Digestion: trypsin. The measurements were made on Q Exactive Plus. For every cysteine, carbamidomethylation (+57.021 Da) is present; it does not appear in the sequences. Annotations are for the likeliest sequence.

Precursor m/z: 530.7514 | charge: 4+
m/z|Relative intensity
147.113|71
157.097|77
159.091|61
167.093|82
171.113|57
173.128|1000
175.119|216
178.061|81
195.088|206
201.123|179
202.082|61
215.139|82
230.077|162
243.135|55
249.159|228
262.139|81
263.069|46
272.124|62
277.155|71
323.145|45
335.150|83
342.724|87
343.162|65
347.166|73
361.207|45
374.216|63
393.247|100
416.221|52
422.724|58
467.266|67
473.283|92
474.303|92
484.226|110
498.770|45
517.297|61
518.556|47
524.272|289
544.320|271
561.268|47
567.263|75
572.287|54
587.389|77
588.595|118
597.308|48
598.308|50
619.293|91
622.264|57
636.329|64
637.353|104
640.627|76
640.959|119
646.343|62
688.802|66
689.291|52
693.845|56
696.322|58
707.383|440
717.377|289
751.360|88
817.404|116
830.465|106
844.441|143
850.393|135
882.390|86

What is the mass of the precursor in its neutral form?
Computed: 2118.976 Da. Method: (m/z − 1.00728) × 4.

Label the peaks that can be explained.
ion	m/z
y1	175.119
y3	374.216
y4	473.283
y5	544.320
y6	707.383
y7	844.441
y7²⁺	422.724
y10²⁺	572.287
y11²⁺	636.329
y12²⁺	693.845
y13²⁺	751.360
y15²⁺	882.390
y15³⁺	588.595
y17³⁺	640.627
b2	201.123
y15-CH4SO²⁺	850.393
a2	173.128
int. GV	157.097
int. LG	171.113
int. DM[+15.9949]	263.069
int. GVD	272.124
int. NAH	323.145
y17³⁺ 13C	640.959

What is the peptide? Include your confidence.
SLGVDM[+15.9949]DDKNNAHYAVQAR
P(correct): 0.99
Alternative assignments: nothing close

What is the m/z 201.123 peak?
The peak at m/z 201.123 is assigned to b2, which represents the first 2 residues (SL), charge 1+.

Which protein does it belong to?
GTP-binding protein 4 (Gtpbp4, Q99ME9), residues 526 to 544.

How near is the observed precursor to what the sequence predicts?
Calc. m/z 530.7511, error +0.6 ppm.